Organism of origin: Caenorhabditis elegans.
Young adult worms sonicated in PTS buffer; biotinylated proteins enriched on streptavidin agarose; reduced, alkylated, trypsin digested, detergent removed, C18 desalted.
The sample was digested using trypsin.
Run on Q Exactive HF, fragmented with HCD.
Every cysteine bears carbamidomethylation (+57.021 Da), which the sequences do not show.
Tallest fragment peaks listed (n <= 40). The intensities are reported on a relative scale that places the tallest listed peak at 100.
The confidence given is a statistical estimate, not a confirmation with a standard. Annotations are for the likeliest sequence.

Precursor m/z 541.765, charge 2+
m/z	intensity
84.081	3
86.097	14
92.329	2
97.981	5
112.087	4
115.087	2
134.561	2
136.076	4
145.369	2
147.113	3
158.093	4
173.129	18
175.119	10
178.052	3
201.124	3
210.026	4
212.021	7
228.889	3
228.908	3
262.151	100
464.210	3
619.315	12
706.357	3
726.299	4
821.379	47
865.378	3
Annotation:
86.097	L/I immonium
112.087	R-NH3 immonium
158.093	y1-NH3
173.129	a2
175.119	y1
201.124	b2
262.151	y2
464.210	y4
619.315	b5
706.357	b6
726.299	y6
821.379	b7
865.378	y7-NH3
Proposed sequence: SIRFDSDSR, very high
PTMs: none | Chemical formula: C44H71N15O17 | Theoretical neutral mass: 1081.5152 Da | Share of listed intensity explained: 84% | Bonds covered: 6 of 8 | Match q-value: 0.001 | Source protein: Methylcrotonoyl-CoA carboxylase subunit alpha, mitochondrial (mccc-1, O45430) | Residues: 519-527 | Residues whose order the peaks leave open: S1-I2, F4-D5